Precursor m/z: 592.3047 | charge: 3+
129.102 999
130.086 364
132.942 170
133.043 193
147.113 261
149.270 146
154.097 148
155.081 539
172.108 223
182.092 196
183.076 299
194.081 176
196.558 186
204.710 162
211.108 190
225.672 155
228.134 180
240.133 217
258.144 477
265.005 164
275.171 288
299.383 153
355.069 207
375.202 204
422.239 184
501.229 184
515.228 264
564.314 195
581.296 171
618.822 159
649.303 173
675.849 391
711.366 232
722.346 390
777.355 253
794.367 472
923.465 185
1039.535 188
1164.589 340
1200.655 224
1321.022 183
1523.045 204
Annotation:
129.102: y1-H2O
130.086: y1-NH3
147.113: y1
155.081: internal-GP
172.108: a2
182.092: b2-H2O
183.076: b2-NH3
258.144: y2-NH3
275.171: y2
422.239: y3
564.314: y5
675.849: y12^2+
711.366: y13^2+
722.346: b8-H2O
794.367: y7
1164.589: y10
Putative peptide: QAGPASVELKDDAAFQK
ID confidence: secure, 99%
Modified residues: none | Explained intensity: 55% | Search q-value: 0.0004 | Organism: Sparus aurata | Measured neutral mass: 1773.892 Da

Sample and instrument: The sample comes from Sparus aurata. The sample: material: liver; trial: net handling; time: 45 days. Digestion: trypsin. Instrument used: Q Exactive.